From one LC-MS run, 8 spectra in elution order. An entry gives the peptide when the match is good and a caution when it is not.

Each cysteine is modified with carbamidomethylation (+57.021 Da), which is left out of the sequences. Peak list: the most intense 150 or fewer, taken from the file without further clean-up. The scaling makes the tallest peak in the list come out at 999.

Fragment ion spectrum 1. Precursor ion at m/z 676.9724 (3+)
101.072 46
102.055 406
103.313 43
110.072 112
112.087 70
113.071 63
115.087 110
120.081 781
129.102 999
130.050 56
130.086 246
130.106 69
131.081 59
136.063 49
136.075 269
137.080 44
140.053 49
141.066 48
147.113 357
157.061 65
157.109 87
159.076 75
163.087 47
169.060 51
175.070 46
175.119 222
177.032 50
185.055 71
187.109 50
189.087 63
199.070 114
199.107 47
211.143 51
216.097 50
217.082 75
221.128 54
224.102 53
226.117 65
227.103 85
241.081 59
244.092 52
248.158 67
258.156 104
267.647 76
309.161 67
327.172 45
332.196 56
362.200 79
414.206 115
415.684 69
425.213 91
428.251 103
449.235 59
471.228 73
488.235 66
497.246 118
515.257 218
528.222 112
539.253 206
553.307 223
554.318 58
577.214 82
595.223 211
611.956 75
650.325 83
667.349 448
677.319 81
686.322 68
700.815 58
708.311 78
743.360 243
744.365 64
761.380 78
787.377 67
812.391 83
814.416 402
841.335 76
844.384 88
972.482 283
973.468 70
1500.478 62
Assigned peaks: 102.055 [E immonium] | 112.087 [R-NH3 immonium] | 120.081 [F immonium] | 129.102 [y1-H2O] | 130.086 [y1-NH3] | 130.106 [y1-H2O 13C] | 131.081 [int GT-CO] | 136.075 [Y immonium] | 137.080 [Y immonium 13C] | 141.066 [int GT-H2O] | 147.113 [y1] | 159.076 [int GT] | 189.087 [int ST] | 199.070 [int SE-H2O] | 217.082 [int SE] | 258.156 [b2] | 327.172 [b3-H3PO4] | 414.206 [b4-H3PO4] | 449.235 [y7-H2O^2] | 515.257 [b5-H3PO4] | 553.307 [y4] | 595.223 [b5-H2O] | 650.325 [y5-NH3] | 667.349 [y5] | 708.311 [b6-H2O] | 743.360 [b7-H3PO4] | 744.365 [b7-H3PO4 13C] | 814.416 [y6] | 841.335 [b7] | 972.482 [y8]
Assignment: RTS(ph)STLDSEGTFNSYRK (0.65); alternatively RTSS(ph)TLDSEGTFNSYRK (0.25); alternatively RT(ph)SSTLDSEGTFNSYRK (0.05)

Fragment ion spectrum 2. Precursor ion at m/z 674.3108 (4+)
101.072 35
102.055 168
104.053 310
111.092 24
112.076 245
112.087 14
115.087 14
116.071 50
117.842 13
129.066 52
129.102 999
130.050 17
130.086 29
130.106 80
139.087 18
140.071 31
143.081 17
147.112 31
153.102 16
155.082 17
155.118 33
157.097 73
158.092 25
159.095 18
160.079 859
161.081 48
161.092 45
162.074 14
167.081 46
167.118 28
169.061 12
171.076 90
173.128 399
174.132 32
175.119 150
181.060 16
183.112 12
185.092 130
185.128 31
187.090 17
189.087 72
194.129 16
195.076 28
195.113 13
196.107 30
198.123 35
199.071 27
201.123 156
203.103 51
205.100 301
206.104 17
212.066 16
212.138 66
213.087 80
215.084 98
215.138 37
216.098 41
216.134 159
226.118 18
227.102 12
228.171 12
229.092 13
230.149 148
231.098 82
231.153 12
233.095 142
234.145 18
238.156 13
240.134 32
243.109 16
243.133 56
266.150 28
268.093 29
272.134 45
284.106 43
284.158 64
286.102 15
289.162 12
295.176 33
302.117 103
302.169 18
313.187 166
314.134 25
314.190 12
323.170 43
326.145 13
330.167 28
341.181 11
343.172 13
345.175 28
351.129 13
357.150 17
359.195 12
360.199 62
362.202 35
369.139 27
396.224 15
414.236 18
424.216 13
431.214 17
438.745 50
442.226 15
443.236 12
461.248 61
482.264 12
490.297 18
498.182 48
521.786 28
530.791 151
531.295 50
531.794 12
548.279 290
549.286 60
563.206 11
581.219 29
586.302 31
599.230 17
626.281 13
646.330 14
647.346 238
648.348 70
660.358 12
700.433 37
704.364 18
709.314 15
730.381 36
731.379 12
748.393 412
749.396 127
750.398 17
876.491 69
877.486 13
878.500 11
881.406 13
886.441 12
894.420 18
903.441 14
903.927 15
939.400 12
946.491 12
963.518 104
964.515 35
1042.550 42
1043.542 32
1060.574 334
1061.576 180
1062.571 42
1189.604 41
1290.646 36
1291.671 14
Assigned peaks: 102.055 [E immonium] | 104.053 [M immonium] | 112.087 [R-NH3 immonium] | 158.092 [y1-NH3] | 175.119 [y1] | 205.100 [a2] | 206.104 [a2 13C] | 215.084 [b2-H2O] | 233.095 [b2] | 272.134 [y2-NH3] | 284.158 [int TSL-H2O] | 289.162 [y2] | 295.176 [int PSK-H2O] | 302.117 [b3-H2O] | 302.169 [int TSL] | 313.187 [int PSK] | 314.134 [int EPS] | 314.190 [int PSK 13C] | 330.167 [int SLE] | 341.181 [int ETK-H2O] | 343.172 [y3-NH3] | 359.195 [int ETK] | 360.199 [y3] | 414.236 [int PSKT] | 431.214 [int TSLE] | 438.745 [y8^2] | 442.226 [int EPSK] | 443.236 [y4-H2O] | 461.248 [y4] | 482.264 [y9^2] | 521.786 [y10-H2O^2] | 530.791 [y10^2] | 531.295 [y10^2 13C] | 531.794 [y10^2 13C2] | 548.279 [y5] | 549.286 [y5 13C] | 586.302 [y11-H2O^2] | 647.346 [y6] | 648.348 [y6 13C] | 730.381 [y7-H2O] | 731.379 [y7-H2O 13C] | 748.393 [y7] | 749.396 [y7 13C] | 750.398 [y7 13C2] | 876.491 [y8] | 946.491 [y9-NH3] | 963.518 [y9] | 964.515 [y9 13C] | 1060.574 [y10] | 1061.576 [y10 13C] | 1062.571 [y10 13C2]
Assignment: MTSLETKTS(ph)DTETEPSKTVSTANR (0.25); alternatively MTS(ph)LETKTSDTETEPSKTVSTANR (0.25); alternatively MTSLET(ph)KTSDTETEPSKTVSTANR (0.15); alternatively MTSLETKTSDT(ph)ETEPSKTVSTANR (0.15)

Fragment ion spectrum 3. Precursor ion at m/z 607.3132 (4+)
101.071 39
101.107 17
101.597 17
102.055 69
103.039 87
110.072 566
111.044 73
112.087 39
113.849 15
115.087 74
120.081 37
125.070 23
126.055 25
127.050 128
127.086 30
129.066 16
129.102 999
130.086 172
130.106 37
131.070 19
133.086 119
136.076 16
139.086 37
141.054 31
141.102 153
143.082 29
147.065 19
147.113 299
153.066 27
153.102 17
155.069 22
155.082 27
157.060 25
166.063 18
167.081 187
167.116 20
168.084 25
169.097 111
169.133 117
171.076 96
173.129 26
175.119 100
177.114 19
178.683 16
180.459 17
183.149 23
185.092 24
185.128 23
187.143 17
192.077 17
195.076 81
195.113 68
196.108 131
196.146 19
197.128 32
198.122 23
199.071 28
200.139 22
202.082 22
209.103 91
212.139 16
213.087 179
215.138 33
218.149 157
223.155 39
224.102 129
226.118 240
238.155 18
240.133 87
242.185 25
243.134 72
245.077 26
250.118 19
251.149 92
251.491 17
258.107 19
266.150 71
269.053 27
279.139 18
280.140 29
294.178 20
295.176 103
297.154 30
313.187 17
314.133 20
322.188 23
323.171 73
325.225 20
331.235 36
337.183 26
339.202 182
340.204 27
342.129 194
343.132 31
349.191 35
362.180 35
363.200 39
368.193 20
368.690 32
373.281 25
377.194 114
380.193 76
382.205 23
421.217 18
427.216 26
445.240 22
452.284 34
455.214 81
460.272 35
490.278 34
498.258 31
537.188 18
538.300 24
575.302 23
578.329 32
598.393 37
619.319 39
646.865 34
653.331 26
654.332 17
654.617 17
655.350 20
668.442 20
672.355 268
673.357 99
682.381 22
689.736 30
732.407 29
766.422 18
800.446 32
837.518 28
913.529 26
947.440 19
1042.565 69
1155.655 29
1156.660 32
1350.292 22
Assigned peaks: 101.107 [K immonium] | 102.055 [E immonium] | 110.072 [H immonium] | 129.102 [y1-H2O] | 130.086 [y1-NH3] | 130.106 [y1-H2O 13C] | 147.113 [y1] | 171.076 [b2-H3PO4] | 200.139 [y2-H2O] | 218.149 [y2] | 240.133 [int PAA] | 269.053 [b2] | 280.140 [int AAH] | 322.188 [int AHL] | 325.225 [int PVK] | 331.235 [y3] | 342.129 [int PDE] | 343.132 [int PDE 13C] | 362.180 [int HLE-H2O] | 377.194 [int PAAH] | 380.193 [int HLE] | 455.214 [int PDEL] | 460.272 [y4] | 490.278 [int PAAHL] | 575.302 [y5] | 578.329 [y10^2] | 619.319 [int PAAHLE] | 646.865 [y11^2] | 672.355 [y6] | 673.357 [y6 13C] | 682.381 [y12^2] | 766.422 [y14^2] | 800.446 [y7] | 913.529 [y8] | 1042.565 [y9] | 1155.655 [y10] | 1156.660 [y10 13C]
Assignment: TS(ph)PVKSNTPAAHLEIKPDELAK (0.80); alternatively TSPVKSNT(ph)PAAHLEIKPDELAK (0.15)

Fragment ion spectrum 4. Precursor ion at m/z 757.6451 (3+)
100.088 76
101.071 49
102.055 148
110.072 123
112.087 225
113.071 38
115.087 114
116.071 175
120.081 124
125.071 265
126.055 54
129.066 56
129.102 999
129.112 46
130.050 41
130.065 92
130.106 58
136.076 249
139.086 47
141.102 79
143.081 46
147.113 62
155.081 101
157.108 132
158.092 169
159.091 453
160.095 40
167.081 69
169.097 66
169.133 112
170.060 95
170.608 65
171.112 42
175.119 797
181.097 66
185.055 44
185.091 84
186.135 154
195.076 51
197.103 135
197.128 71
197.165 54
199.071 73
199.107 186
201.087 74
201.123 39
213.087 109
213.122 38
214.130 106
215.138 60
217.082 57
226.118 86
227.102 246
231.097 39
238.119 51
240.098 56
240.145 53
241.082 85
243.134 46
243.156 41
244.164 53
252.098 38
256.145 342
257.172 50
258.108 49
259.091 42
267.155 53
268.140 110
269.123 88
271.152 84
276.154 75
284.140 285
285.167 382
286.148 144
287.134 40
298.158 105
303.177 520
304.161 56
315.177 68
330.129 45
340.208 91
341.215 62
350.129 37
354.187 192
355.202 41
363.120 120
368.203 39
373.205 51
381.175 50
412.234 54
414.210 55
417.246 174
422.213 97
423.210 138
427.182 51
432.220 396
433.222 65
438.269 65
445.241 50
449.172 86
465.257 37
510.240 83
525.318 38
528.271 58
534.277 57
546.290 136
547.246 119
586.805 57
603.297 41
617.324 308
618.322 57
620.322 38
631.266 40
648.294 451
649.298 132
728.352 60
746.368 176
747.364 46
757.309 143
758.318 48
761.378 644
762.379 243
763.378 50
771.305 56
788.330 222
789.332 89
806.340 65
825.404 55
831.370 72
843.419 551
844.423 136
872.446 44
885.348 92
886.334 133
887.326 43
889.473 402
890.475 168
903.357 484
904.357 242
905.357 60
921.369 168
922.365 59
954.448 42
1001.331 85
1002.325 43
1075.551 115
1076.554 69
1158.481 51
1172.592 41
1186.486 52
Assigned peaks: 101.071 [Q immonium] | 102.055 [E immonium] | 112.087 [R-NH3 immonium] | 129.112 [a1] | 136.076 [Y immonium] | 157.108 [y1-H2O] | 158.092 [y1-NH3] | 159.091 [W immonium] | 160.095 [W immonium 13C] | 175.119 [y1] | 257.172 [a2] | 267.155 [b2-H2O] | 268.140 [b2-NH3] | 285.167 [b2] | 286.148 [y2-NH3] | 303.177 [y2] | 354.187 [b3-H3PO4] | 412.234 [int PWK] | 414.210 [y3-H2O] | 432.220 [y3] | 433.222 [y3 13C] | 445.241 [y7^2] | 525.318 [int PWKI] | 547.246 [y4] | 586.805 [y9^2] | 631.266 [y5-NH3] | 648.294 [y5] | 649.298 [y5 13C] | 761.378 [y6] | 762.379 [y6 13C] | 763.378 [y6 13C2] | 872.446 [y7-NH3] | 889.473 [y7] | 890.475 [y7 13C] | 1001.331 [b8-H3PO4] | 1075.551 [y8] | 1076.554 [y8 13C]
Assignment: RQS(ph)SSY(ph)DDPWKITDEQR (0.35); alternatively RQS(ph)S(ph)SYDDPWKITDEQR (0.20); alternatively RQS(ph)SS(ph)YDDPWKITDEQR (0.15); alternatively RQSS(ph)SY(ph)DDPWKITDEQR (0.10)

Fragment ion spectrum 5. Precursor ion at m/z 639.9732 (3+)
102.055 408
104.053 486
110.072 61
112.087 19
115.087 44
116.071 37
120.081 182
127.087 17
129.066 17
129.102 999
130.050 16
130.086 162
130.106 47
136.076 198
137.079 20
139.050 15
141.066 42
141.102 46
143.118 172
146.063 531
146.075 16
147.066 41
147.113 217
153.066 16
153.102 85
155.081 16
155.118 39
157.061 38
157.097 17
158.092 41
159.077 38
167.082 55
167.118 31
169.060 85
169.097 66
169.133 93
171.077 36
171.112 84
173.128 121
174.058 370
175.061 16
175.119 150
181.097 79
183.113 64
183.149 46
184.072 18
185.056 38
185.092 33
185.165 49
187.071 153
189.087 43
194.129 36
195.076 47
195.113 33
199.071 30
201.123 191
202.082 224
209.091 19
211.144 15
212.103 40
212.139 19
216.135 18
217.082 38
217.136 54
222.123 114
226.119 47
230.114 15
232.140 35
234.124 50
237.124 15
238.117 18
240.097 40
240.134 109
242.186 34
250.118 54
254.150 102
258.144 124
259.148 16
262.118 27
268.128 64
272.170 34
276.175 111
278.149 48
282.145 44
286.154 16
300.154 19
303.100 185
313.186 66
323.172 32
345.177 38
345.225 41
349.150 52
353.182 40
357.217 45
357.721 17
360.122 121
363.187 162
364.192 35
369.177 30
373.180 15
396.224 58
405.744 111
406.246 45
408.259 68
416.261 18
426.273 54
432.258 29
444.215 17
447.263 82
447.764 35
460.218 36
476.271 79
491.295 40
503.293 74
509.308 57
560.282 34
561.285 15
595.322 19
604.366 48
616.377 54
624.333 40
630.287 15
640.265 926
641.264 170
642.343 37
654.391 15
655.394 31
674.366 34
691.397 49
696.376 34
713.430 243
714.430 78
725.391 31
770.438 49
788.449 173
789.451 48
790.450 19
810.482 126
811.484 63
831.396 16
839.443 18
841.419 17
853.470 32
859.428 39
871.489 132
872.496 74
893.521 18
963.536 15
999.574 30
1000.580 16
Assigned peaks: 102.055 [E immonium] | 104.053 [M immonium] | 120.081 [F immonium] | 129.102 [y1-H2O] | 130.086 [y1-NH3] | 130.106 [y1-H2O 13C] | 146.063 [a1] | 147.066 [a1 13C] | 147.113 [y1] | 174.058 [b1] | 175.061 [b1 13C] | 258.144 [y2-H2O] | 259.148 [y2-H2O 13C] | 282.145 [int EGI-H2O] | 300.154 [int EGI] | 303.100 [b2] | 313.186 [int PSK] | 345.177 [y3-H2O] | 349.150 [int SNF] | 360.122 [b3] | 363.187 [y3] | 364.192 [y3 13C] | 426.273 [int PSKL] | 476.271 [y4] | 604.366 [y5] | 642.343 [int PSKLSE] | 674.366 [y6-NH3] | 691.397 [y6] | 770.438 [y7-H2O] | 788.449 [y7] | 789.451 [y7 13C] | 790.450 [y7 13C2] | 871.489 [y8-H3PO4] | 872.496 [y8-H3PO4 13C] | 999.574 [y9-H3PO4] | 1000.580 [y9-H3PO4 13C]
Assignment: (ac)-MEGISNFKT(ph)PSKLSEK (0.95)
Theoretical neutral mass: 1916.8955 Da
Precursor mass error: +1.2 ppm
Backbone bonds with an ion: 9 of 15

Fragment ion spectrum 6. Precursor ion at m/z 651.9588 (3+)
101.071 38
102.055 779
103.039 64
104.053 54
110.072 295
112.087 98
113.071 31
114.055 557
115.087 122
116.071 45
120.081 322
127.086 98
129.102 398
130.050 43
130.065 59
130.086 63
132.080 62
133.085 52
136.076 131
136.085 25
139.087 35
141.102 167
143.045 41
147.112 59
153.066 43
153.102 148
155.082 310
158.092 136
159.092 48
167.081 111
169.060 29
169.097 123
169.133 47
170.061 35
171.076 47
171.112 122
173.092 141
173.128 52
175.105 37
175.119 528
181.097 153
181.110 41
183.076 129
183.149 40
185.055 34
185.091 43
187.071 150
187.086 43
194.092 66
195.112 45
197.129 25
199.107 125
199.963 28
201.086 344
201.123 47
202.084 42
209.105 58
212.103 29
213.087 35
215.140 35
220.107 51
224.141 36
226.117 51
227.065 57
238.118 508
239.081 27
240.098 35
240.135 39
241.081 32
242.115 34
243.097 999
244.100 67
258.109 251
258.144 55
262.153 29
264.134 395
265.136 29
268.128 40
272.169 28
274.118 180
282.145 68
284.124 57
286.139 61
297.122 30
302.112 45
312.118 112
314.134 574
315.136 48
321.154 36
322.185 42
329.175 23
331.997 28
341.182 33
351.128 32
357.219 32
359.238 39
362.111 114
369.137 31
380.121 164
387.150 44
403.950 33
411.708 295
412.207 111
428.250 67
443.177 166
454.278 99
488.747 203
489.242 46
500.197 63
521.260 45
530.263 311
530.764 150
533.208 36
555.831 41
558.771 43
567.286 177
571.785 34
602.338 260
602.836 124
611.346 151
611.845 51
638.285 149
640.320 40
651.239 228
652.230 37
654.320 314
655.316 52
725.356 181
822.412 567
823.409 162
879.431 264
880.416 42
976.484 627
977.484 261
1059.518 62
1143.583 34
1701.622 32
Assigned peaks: 102.055 [E immonium] | 112.087 [R-NH3 immonium] | 114.055 [b1] | 120.081 [F immonium] | 127.086 [int PG-CO] | 141.102 [int PA-CO] | 155.082 [int PG] | 158.092 [y1-NH3] | 169.060 [int EG-H2O] | 169.097 [int PA] | 169.133 [int VP-CO] | 171.112 [int PT-CO] | 173.092 [int EA-CO] | 175.119 [y1] | 181.097 [int PT-H2O] | 183.076 [int EA-H2O] | 187.071 [int EG] | 197.129 [int VP] | 199.107 [int PT] | 201.086 [int EA] | 226.117 [int GPA] | 240.098 [int AEG-H2O] | 243.097 [b2] | 244.100 [b2 13C] | 258.109 [int AEG] | 286.139 [a3] | 314.134 [b3] | 315.136 [b3 13C] | 322.185 [y2] | 362.111 [int PTT(ph)-H2O] | 380.121 [int PTT(ph)] | 387.150 [int EAEG] | 411.708 [y8^2] | 412.207 [y8^2 13C] | 443.177 [b4] | 488.747 [y10^2] | 500.197 [b5] | 530.263 [y11-H3PO4^2] | 530.764 [y11-H3PO4^2 13C] | 567.286 [y5] | 654.320 [y6] | 725.356 [y7] | 822.412 [y8] | 823.409 [y8 13C] | 879.431 [y9] | 976.484 [y10] | 977.484 [y10 13C] | 1059.518 [y11-H3PO4]
Assignment: (ac)-AEAEGVPTT(ph)PGPASGSTFR (0.98)
Theoretical neutral mass: 1952.8517 Da
Precursor mass error: +1.5 ppm
Backbone bonds with an ion: 13 of 18

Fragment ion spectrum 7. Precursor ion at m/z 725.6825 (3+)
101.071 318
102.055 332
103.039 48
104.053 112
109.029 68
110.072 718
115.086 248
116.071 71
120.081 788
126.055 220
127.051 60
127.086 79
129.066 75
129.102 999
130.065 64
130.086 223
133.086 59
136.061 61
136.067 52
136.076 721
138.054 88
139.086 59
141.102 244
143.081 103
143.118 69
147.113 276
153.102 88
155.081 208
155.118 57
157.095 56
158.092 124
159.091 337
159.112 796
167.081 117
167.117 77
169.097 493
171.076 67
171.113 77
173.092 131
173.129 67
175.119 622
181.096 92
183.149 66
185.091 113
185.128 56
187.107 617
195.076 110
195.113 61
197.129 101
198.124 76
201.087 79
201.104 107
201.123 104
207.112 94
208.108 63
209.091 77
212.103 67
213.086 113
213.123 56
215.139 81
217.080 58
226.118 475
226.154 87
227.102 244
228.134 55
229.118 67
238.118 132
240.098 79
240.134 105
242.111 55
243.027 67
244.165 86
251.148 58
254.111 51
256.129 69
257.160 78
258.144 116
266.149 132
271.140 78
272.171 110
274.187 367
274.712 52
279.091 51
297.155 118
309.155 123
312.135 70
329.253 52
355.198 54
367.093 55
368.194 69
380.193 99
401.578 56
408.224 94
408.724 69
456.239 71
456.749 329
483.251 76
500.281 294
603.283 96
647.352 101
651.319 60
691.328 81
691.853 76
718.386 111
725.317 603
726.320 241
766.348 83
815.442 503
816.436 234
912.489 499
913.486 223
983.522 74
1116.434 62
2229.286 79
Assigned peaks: 101.071 [Q immonium] | 102.055 [E immonium] | 104.053 [M immonium] | 120.081 [F immonium] | 158.092 [y1-NH3] | 159.112 [a2] | 169.097 [b2-H2O] | 175.119 [y1] | 187.107 [b2] | 238.118 [int TGP-H2O] | 240.134 [b3-H2O] | 256.129 [int TGP] | 257.160 [y2-NH3] | 258.144 [b3] | 266.149 [int APP] | 271.140 [int QAA] | 274.187 [y2] | 297.155 [int PQA] | 368.194 [int PQAA] | 408.224 [y7^2] | 408.724 [y7^2 13C] | 456.749 [y8^2] | 483.251 [y4-NH3] | 500.281 [y4] | 647.352 [y5] | 718.386 [y6] | 815.442 [y7] | 912.489 [y8] | 913.486 [y8 13C] | 983.522 [y9]
Assignment: SVATGPMT(ph)PQAAAPPAFPEVR (0.90); alternatively SVAT(ph)GPMTPQAAAPPAFPEVR (0.10)
Theoretical neutral mass: 2174.0231 Da
Precursor mass error: +1.2 ppm
Backbone bonds with an ion: 10 of 20

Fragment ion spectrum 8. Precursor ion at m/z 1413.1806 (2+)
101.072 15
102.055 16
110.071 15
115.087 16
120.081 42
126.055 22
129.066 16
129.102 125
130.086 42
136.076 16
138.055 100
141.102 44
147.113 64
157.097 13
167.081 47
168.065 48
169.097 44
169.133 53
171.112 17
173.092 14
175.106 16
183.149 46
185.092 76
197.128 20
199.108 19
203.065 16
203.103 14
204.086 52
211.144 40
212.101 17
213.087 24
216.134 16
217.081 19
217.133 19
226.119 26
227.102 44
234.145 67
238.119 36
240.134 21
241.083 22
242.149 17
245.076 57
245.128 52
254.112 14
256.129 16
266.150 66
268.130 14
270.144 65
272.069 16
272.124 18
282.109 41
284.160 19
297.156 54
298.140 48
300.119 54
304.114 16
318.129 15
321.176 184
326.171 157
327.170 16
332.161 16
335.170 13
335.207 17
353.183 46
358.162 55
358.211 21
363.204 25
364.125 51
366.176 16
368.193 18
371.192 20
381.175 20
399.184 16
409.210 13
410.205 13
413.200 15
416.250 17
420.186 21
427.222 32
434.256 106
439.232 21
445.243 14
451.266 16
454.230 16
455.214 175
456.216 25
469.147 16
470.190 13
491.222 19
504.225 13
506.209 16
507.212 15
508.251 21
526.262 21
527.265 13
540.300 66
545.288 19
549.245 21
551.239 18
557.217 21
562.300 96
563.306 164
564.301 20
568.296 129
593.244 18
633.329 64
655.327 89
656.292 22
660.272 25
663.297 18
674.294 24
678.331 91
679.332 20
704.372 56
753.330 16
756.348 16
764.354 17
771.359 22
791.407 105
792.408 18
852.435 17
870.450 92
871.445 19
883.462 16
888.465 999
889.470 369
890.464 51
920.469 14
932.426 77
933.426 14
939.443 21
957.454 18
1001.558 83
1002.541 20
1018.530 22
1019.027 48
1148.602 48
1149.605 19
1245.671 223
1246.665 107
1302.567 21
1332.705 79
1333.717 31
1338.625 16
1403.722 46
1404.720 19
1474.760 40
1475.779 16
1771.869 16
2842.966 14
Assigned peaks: 101.072 [Q immonium] | 102.055 [E immonium] | 120.081 [F immonium] | 129.102 [y1-H2O] | 130.086 [y1-NH3] | 147.113 [y1] | 157.097 [int SP-CO] | 167.081 [int SP-H2O] | 169.097 [b2-H2O] | 169.133 [int PV-CO] | 175.106 [int TT-CO] | 183.149 [int IP-CO] | 185.092 [int SP] | 197.128 [int PV] | 203.065 [int DS] | 203.103 [int TT] | 211.144 [int IP] | 216.134 [y2-H2O] | 217.081 [int TD] | 217.133 [int PF-CO] | 234.145 [y2] | 238.119 [int ASP-H2O] | 245.076 [int DE] | 245.128 [int PF] | 256.129 [int ASP] | 266.150 [int SPV-H2O] | 270.144 [b3-H2O] | 282.109 [int DSP-H2O] | 284.160 [int SPV] | 297.156 [int PAQ] | 300.119 [int DSP] | 304.114 [int TDS] | 318.129 [int TTD] | 321.176 [y3] | 326.171 [int PLD] | 332.161 [int SPF] | 358.162 [int LDE] | 358.211 [int PFI] | 364.125 [int PVS(ph)] | 368.193 [int PAQA] | 371.192 [b4-H2O] | 399.184 [int DSPV] | 416.250 [y4-H2O] | 434.256 [y4] | 439.232 [int PAQAA] | 445.243 [int SPFI] | 455.214 [int PLDE] | 456.216 [int PLDE 13C] | 526.262 [int PAQAAS] | 527.265 [int PAQAAS 13C] | 545.288 [y5-H2O] | 563.306 [y5] | 568.296 [int PLDEL] | 655.327 [int PLDELS] | 660.272 [int PVS(ph)PAQ] | 674.294 [b7-H2O] | 678.331 [y6] | 679.332 [y6 13C] | 771.359 [b8-H2O] | 791.407 [y7] | 792.408 [y7 13C] | 870.450 [y8-H2O] | 888.465 [y8] | 889.470 [y8 13C] | 920.469 [y18-H3PO4^2] | 957.454 [b10-H3PO4] | 1001.558 [y9] | 1018.530 [y20-H3PO4^2] | 1019.027 [y20-H3PO4^2 13C] | 1148.602 [y10] | 1149.605 [y10 13C] | 1245.671 [y11] | 1246.665 [y11 13C] | 1332.705 [y12] | 1333.717 [y12 13C] | 1403.722 [y13] | 1404.720 [y13 13C] | 1474.760 [y14]
Assignment: VSTTTDSPVS(ph)PAQAASPFIPLDELSSK (0.80); alternatively VSTTTDS(ph)PVSPAQAASPFIPLDELSSK (0.10)

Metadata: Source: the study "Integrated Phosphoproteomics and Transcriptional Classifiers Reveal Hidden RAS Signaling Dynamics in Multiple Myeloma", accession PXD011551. Organism(s): Homo sapiens. The protein sample was treated with trypsin for digestion. The mass spectrometer used was Q Exactive Plus, with HCD as the fragmentation method.